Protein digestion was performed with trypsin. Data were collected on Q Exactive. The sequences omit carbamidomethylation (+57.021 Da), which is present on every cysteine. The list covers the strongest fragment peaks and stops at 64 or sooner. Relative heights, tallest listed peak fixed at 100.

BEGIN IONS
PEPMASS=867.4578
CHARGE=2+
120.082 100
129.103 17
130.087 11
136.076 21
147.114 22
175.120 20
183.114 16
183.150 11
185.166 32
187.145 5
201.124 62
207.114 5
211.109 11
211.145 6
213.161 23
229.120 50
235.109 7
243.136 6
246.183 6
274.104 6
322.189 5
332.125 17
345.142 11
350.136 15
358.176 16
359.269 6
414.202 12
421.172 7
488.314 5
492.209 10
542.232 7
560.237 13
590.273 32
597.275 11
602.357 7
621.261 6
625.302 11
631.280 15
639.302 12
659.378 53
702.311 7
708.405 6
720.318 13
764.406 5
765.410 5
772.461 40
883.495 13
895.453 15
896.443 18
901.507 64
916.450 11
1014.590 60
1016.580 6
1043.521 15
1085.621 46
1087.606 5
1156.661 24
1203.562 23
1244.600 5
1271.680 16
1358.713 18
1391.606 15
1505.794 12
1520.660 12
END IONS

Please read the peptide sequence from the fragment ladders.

The precursor has m/z 867.4578 and charge 2+, which gives a neutral mass of 1732.901 Da.

The y series goes from the C-terminus, and its starting value is water plus a proton (19.018):
y1 147.114: +128.096 = K
y2 246.183: +99.069 = V
y3 359.269: +113.086 = L/I
y4 488.314: +129.045 = E
y5 602.357: +114.043 = N
y6 659.378: +57.021 = G
y7 772.461: +113.083 = L/I
y8 901.507: +129.046 = E
y9 1014.590: +113.083 = L/I
y10 1085.621: +71.031 = A
y11 1156.661: +71.040 = A
y12 1271.680: +115.019 = D
y13 1358.713: +87.033 = S
y14 1505.794: +147.081 = F
Last y ion to whole peptide (MH+): 228.11 = tentatively D + L/I, or E + V, order unknown

b ions in order from the N-terminus, measured from a proton (1.007):
b2 229.120: +228.113 = tentatively D + L/I, or E + V, or M + P, order unknown
b? 720.318: +491.198 = a gap, not read here

That gives [gap 228.113]FSDAALELGNELVK; these steps do not settle the rest. L = Leu or Ile.

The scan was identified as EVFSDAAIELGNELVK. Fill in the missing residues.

228.113: EV, 228.111 by calculation
Peptide mass: 1732.888 Da (calculated).

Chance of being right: 99%
Peak identities: y1 = 147.11; y2 = 246.18; y3 = 359.27; y4 = 488.31; y5 = 602.36; y6 = 659.38; y7 = 772.46; y8 = 901.51; y9 = 1014.59; y10 = 1085.62; y11 = 1156.66; y12 = 1271.68; y13 = 1358.71; y14 = 1505.79; b2 = 229.12; b7 = 720.32; y1-H2O = 129.10; y1-NH3 = 130.09; y8-H2O = 883.50; b2-H2O = 211.11; b3-H2O = 358.18; b5-H2O = 560.24; b6-H2O = 631.28; b7-H2O = 702.31; a2 = 201.12; int(LV-CO) = 185.17; int(FS-CO) = 207.11; int(LV) = 213.16; int(FS) = 235.11; int(IE) = 243.14; int(SDA) = 274.10; int(FSD-H2O) = 332.13; int(SDAA) = 345.14; int(FSD) = 350.14; int(ELGN) = 414.20; int(FSDA) = 421.17; F immonium = 120.08